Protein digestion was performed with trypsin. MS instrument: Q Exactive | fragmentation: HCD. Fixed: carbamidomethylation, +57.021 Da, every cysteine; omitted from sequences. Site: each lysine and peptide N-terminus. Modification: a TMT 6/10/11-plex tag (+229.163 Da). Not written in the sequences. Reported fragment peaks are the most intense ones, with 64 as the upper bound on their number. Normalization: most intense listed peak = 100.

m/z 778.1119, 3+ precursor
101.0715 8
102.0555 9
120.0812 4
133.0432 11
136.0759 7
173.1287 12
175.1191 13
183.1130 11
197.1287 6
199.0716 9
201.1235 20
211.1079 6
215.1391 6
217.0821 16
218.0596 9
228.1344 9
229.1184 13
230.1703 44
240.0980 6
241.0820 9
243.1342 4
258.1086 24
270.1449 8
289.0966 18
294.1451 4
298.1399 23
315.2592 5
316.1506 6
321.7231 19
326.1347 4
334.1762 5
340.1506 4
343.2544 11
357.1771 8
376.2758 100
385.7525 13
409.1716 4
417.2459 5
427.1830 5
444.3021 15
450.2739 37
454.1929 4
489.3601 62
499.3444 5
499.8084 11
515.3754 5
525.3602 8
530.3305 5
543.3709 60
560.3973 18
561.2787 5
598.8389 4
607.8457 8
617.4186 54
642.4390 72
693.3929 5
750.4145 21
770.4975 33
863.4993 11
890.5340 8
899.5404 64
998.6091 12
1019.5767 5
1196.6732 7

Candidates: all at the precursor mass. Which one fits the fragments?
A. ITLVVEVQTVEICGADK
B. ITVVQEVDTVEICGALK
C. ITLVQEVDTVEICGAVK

Select B (ITVVQEVDTVEICGALK). How many b and y ions does each candidate match? 3 for A, 13 for B and 3 for C.

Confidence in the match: 99%
Ions assigned:
| m/z | ion |
|---|---|
| 376.2758 | y(1) |
| 489.3601 | y(2) |
| 560.3973 | y(3) |
| 617.4186 | y(4) |
| 890.5340 | y(6) |
| 1019.5767 | y(7) |
| 343.2544 | b(1) |
| 444.3021 | b(2) |
| 543.3709 | b(3) |
| 642.4390 | b(4) |
| 770.4975 | b(5) |
| 899.5404 | b(6) |
| 998.6091 | b(7) |
| 525.3602 | b(3)-H2O |
| 1196.6732 | b(9)-H2O |
| 315.2592 | a(1) |
| 515.3754 | a(3) |
| 173.1287 | int. TV-CO |
| 183.1130 | int. TV-H2O |
| 199.0716 | int. DT-H2O |
| 201.1235 | int. TV |
| 211.1079 | int. EV-H2O |
| 215.1391 | int. EI-CO |
| 217.0821 | int. DT |
| 218.0596 | int. CG |
| 228.1344 | int. VQ |
| 229.1184 | int. EV |
| 240.0980 | int. QE-H2O |
| 243.1342 | int. EI |
| 258.1086 | int. QE |
| 289.0966 | int. CGA |
| 298.1399 | int. VDT-H2O |
| 316.1506 | int. VDT |
| 357.1771 | int. VQE |
| 101.0715 | imm(Q) |
| 102.0555 | imm(E) |
| 133.0432 | imm(C(cam)) |
| 230.1703 | tag ion |